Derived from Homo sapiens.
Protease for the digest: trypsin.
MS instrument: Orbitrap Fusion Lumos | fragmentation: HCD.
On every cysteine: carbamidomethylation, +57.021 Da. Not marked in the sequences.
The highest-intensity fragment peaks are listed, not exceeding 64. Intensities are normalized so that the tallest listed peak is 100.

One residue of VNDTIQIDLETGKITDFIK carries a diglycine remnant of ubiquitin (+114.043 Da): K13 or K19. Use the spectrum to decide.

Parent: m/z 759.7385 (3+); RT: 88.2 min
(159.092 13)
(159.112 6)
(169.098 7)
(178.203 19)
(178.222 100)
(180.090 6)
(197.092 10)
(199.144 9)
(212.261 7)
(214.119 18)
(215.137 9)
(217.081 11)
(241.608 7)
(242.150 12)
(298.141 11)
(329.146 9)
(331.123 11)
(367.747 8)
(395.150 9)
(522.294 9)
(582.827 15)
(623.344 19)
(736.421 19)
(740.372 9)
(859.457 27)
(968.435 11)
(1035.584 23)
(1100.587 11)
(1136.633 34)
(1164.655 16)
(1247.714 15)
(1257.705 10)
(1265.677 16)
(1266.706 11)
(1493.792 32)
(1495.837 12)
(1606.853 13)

The observation of y4 at 522.294, y5 at 623.344 and y6 at 736.421 is consistent with K13 and inconsistent with K19. The peptide is VNDTIQIDLETGK[GG]ITDFIK; the site is K13.

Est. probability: 0.99
Annotated peaks:
522.29	y4
623.34	y5
736.42	y6
1035.58	y8
1136.63	y9
1265.68	y10
1493.79	y12
1606.85	y13
214.12	b2
329.15	b3
859.46	y14-NH3(2+)
197.09	b2-NH3
331.12	internal NDT